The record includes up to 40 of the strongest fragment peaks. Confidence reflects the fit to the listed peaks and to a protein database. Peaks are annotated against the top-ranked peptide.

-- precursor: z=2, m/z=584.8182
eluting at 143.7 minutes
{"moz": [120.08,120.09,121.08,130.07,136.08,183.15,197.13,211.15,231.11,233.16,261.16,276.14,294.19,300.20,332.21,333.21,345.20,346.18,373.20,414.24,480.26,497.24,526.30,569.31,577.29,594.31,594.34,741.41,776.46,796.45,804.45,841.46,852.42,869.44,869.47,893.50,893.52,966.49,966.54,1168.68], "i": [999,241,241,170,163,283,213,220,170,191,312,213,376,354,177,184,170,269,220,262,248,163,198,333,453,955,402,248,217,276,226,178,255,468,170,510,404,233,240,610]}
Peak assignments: y5 at 569.31; y8 +PRA at 893.50; a3 at 345.20; a9 at 966.54; b2 or y2 at 276.14; y3 or b3 at 373.20; y7 or b7 at 796.45
ID: QM[Oxidation]PRAVPPTR [85%]; alternatively something else [15%]
Mods: oxidation on M2
Intensity explained: 16%
Bonds covered: 2 of 9
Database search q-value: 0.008
From protein: Leucine-rich repeat-containing protein 41 (Lrrc41, Q8K1C9)
Position in protein: 312-321
Species: Mus musculus
Measured neutral mass: 1167.622 Da

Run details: Sample species: Mus musculus. Methanol whole-cell extracts of mouse intestinal tissue, dried and trypsin-digested, desalted; nanoLC on a 700 mm C18 ULTRON HF-ODS column with a TripleTOF 5600; label-free quantification with 2DICAL and a Mascot search. enzyme=trypsin. Acquisition was done on TripleTOF 5600. Low-resolution MS/MS; allow 0.5 m/z on fragment masses.